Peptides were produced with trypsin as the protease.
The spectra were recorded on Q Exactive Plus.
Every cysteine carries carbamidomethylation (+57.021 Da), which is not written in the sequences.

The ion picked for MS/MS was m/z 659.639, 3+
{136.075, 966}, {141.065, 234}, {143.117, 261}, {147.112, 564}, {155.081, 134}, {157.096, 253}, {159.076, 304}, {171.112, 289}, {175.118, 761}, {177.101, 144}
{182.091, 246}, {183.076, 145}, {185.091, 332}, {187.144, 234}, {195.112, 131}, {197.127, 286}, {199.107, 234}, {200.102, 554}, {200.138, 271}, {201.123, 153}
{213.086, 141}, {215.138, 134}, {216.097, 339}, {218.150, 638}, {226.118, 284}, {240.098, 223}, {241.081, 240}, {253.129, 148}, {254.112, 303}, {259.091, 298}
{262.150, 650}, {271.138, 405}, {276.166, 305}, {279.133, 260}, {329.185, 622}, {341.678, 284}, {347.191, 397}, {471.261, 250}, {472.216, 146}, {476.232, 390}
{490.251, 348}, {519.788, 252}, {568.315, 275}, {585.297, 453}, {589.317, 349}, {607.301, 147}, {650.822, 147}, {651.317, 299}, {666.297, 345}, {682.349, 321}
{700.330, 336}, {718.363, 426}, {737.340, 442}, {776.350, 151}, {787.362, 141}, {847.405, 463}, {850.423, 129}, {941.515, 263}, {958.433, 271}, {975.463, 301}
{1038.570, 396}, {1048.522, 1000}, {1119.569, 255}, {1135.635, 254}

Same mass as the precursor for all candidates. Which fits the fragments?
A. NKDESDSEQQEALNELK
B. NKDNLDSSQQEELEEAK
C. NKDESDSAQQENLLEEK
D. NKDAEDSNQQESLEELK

It's B: NKDNLDSSQQEELEEAK. Matched b and y ions per candidate: 1 for A, 12 for B, 1 for C and 1 for D.

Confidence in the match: 0.99
Explained peaks: 218.150: y(2), 329.185: y(3)-H2O, 147.112: y(1), 847.405: y(7), 585.297: b(5), 718.363: y(6), 347.191: y(3), 476.232: y(4), 589.317: y(5), 700.330: b(6), 975.463: y(8), 226.118: b(2)-NH3, 958.433: y(8)-NH3, 200.138: y(2)-H2O, 201.123: y(2)-NH3, 472.216: b(4), 787.362: b(7)
Another precursor seems to contribute: QAAPTLASTTDSR (2+), giving 175.118: y(1), 200.102: b(2), 262.150: y(2), 271.138: b(3), 737.340: y(7), 850.423: y(8), 1048.522: y(10), 1119.569: y(11)